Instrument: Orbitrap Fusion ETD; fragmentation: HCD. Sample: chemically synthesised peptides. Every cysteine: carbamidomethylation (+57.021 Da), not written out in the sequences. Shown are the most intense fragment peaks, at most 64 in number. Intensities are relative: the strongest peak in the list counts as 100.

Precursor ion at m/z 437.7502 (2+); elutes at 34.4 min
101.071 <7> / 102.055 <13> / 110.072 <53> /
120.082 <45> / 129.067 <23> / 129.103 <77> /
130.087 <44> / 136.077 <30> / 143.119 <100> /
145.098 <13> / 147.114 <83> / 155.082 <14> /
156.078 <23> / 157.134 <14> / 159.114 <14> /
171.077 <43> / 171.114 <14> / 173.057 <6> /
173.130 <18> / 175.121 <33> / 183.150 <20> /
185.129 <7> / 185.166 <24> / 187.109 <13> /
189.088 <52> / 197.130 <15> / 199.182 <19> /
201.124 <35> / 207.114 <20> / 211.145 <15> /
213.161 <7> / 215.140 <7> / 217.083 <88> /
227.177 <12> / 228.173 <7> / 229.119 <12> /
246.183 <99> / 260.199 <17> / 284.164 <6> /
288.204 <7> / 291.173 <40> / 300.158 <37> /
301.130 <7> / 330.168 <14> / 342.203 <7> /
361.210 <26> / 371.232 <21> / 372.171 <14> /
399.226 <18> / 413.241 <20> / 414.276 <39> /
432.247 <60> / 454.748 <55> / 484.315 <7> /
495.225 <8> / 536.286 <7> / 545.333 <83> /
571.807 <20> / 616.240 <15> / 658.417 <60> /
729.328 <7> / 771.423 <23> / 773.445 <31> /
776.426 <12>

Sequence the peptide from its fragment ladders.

With m/z 437.7502 and charge 2+, the precursor has a neutral mass of 873.486 Da.

The y ladder begins at 19.018 (water plus a proton) and is read from the C-terminus:
y1 147.114: +128.096 = K
y2 246.183: +99.069 = V
y3 361.210: +115.027 = D
y4 432.247: +71.037 = A
y5 545.333: +113.086 = L/I
y6 658.417: +113.084 = L/I
y7 773.445: +115.028 = D
Subtract the last y ion from the whole peptide (MH+): 101.05 = T

Starting from a proton (1.007), the b series reads from the N-terminus:
b2 217.083: +216.076 = a gap, perhaps D + T, or E + S
b3 330.168: +113.085 = L/I

Spectrum assigned to TDILADVK (calc. 873.481 Da). The steps do not tell L from I, so the letters chosen there are not shown by the ladders.

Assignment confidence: 0.99
Peaks accounted for: 129.103 (y1-H2O); 130.087 (y1-NH3); 147.114 (y1); 189.088 (a2); 217.083 (b2); 228.173 (y2-H2O); 246.183 (y2); 300.158 (int LAD); 330.168 (b3); 342.203 (int DIL); 361.210 (y3); 399.226 (int LADV); 413.241 (int DILA); 432.247 (y4); 545.333 (y5); 658.417 (y6); 773.445 (y7)